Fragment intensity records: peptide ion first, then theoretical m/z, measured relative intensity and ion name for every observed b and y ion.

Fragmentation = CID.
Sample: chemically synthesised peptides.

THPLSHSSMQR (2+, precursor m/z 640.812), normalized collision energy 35
    239.114: 240 (b2)
    336.167: 10 (b3)
    416.690: 20 (y7^2)
    449.251: 30 (b4)
    521.759: 669 (y9^2)
    536.283: 10 (b5)
    590.288: 40 (y10^2)
    608.282: 50 (y5)
    673.342: 20 (b6)
    745.341: 40 (y6)
    832.373: 80 (y7)
    945.457: 30 (y8)
    1042.510: 999 (y9)
    1106.505: 10 (b10)

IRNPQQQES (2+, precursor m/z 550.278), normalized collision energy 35
    235.092: 10 (y2)
    270.192: 160 (b2)
    363.151: 140 (y3)
    369.206: 60 (b6^2)
    384.235: 100 (b3)
    433.236: 100 (b7^2)
    491.210: 90 (y4)
    493.736: 20 (y8^2)
    497.757: 999 (b8^2)
    609.347: 240 (b5)
    619.268: 40 (y5)
    716.321: 110 (y6)
    737.405: 200 (b6)
    830.364: 170 (y7)
    865.464: 190 (b7)
    986.465: 10 (y8)

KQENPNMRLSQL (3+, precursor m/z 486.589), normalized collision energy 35
    260.160: 50 (y2)
    347.193: 30 (y3)
    356.175: 40 (b6^2)
    421.695: 50 (b7^2)
    431.234: 30 (y7^2)
    460.277: 50 (y4)
    479.761: 80 (y8^2)
    500.246: 140 (b4)
    556.287: 50 (b9^2)
    599.803: 220 (b10^2)
    601.303: 40 (y10^2)
    616.378: 30 (y5)
    663.833: 999 (b11^2)
    665.333: 160 (y11^2)
    747.418: 20 (y6)